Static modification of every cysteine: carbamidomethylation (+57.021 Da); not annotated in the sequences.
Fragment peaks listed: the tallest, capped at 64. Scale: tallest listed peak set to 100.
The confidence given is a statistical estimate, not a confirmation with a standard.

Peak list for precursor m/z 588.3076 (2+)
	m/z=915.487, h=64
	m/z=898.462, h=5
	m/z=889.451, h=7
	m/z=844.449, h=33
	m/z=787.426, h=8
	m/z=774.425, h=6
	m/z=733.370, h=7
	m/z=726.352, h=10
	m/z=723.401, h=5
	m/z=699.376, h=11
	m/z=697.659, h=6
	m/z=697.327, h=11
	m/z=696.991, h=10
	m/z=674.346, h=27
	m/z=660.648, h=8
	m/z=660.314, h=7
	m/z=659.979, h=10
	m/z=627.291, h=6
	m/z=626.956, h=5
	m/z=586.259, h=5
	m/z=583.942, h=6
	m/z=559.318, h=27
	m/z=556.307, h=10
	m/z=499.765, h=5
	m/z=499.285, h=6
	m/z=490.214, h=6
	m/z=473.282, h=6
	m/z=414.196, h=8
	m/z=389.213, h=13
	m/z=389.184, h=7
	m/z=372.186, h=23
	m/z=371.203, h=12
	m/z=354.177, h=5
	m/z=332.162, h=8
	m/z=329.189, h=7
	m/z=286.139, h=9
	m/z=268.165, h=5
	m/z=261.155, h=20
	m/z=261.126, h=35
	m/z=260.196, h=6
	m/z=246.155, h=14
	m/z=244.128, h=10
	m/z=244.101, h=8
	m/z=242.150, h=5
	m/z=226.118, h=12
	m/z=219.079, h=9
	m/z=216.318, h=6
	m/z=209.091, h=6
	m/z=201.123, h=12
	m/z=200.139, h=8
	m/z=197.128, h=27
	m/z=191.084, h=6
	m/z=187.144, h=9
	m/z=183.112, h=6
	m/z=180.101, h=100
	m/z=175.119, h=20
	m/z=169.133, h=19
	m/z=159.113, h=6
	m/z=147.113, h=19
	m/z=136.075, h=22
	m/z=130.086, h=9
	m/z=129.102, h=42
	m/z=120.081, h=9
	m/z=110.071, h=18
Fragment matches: 129.102 y_1-H2O, 130.086 y_1-NH3, 147.113 y_1, 197.128 b_2-CH4SO, 242.150 internal AGL, 244.128 y_2-NH3, 261.126 b_2, 261.155 y_2, 268.165 b_3-CH4SO, 286.139 internal GLD, 332.162 b_3, 371.203 y_3-H2O, 372.186 y_3-NH3, 389.184 b_4, 389.213 y_3, 414.196 internal DGIQ, 556.307 precursor-CH4SO(2+), 559.318 y_5, 674.346 y_6, 723.401 b_8-CH4SO, 787.426 y_7, 844.449 y_8, 898.462 y_9-NH3, 915.487 y_9
ID: LM(ox)AGLDGIQNK - confident
Mass error: -0.8 ppm; Explained intensity: 49%; Cleavages seen: 8 of 10; Observed mass: 1174.601 Da; Termini: one end was not made by the enzyme

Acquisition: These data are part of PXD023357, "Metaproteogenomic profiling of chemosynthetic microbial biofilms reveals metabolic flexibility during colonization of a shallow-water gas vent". Digestion enzyme: trypsin.